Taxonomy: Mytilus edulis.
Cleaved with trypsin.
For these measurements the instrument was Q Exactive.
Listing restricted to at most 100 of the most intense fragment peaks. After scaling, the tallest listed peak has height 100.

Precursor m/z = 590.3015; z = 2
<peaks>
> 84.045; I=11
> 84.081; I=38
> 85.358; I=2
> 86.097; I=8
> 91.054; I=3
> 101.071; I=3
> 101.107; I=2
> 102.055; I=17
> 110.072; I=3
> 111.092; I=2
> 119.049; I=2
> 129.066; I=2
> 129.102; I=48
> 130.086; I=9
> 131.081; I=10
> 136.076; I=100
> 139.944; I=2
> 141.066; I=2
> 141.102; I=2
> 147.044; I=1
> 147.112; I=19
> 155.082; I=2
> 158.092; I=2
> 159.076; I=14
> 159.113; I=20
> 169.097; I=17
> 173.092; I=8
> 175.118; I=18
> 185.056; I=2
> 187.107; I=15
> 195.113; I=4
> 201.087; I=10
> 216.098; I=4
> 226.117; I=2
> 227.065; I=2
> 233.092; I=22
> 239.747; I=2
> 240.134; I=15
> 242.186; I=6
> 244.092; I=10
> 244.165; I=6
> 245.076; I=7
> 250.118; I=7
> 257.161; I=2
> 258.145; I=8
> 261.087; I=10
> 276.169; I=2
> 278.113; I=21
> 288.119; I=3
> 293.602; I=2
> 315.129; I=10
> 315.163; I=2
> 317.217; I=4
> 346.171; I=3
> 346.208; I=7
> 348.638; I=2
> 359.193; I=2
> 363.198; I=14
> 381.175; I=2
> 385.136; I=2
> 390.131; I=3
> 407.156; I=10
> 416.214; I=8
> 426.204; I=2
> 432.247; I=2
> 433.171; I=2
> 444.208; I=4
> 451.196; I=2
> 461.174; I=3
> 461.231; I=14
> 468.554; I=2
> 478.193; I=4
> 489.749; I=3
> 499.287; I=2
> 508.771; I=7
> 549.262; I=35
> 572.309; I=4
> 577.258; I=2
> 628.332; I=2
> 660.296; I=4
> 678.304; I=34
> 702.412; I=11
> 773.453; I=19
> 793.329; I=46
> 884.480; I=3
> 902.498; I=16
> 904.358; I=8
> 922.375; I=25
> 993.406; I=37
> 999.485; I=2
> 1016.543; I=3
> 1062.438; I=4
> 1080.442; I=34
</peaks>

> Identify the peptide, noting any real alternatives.
YNEALKDAQK
Confidence in the match: very strong

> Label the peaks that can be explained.
- imm. E-H2O, 84.045
- imm. K-NH3, 84.081
- imm. L/I, 86.097
- imm. Q, 101.071
- imm. K, 101.107
- imm. E, 102.055
- y1-H2O, 129.102
- y1-NH3, 130.086
- imm. Y, 136.076
- y1, 147.112
- a2, 250.118
- y2-H2O, 257.161
- y2-NH3, 258.145
- b2-NH3, 261.087
- b2, 278.113
- int(NEA), 315.129
- y3, 346.208
- b3-NH3, 390.131
- b3, 407.156
- y4-NH3, 444.208
- y4, 461.231
- b4, 478.193
- y9^2, 508.771
- y5-NH3, 572.309
- y6, 702.412
- y7, 773.453
- y8-H2O, 884.480
- y8, 902.498
- y9, 1016.543

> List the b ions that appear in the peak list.
b2, b3 and b4.